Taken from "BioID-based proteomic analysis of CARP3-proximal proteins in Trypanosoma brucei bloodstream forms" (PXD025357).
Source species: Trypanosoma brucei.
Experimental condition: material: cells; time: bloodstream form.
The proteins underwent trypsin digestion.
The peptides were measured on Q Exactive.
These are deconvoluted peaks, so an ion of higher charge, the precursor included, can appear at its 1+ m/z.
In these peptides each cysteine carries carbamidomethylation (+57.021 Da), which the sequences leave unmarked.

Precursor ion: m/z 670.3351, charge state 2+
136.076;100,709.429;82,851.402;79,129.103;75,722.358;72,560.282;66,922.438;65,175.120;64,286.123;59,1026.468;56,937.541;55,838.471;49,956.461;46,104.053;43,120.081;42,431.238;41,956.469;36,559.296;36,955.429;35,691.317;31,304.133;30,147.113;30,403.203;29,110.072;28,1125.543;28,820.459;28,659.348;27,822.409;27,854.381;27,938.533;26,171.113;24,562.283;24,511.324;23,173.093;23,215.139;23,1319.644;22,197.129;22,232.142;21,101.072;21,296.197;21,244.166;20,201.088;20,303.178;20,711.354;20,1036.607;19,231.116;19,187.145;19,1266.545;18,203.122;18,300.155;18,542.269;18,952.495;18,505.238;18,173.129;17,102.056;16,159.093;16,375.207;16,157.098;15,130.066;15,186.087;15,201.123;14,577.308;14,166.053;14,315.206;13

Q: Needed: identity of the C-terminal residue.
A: Arginine (R).

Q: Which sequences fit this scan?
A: LTVATYEQVCR
Reliability: very high, 99%

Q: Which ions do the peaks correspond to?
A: 175.120 = y1; 562.283 = y4; 691.317 = y5; 854.381 = y6; 955.429 = y7; 1026.468 = y8; 1125.543 = y9; 215.139 = b2; 197.129 = b2-H2O; 296.197 = b3-H2O; 187.145 = a2; 101.072 = imm(Q); 102.056 = imm(E); 136.076 = imm(Y)

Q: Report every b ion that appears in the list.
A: b2.

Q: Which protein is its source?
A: Dynein heavy chain, putative (Tb11.01.3010, Q383F6), residues 3456 to 3466.

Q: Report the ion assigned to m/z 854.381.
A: m/z 854.381, ion y6, the last 6 residues (YEQVCR), charge 1+.

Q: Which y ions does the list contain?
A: y1, y4, y5, y6, y7, y8 and y9.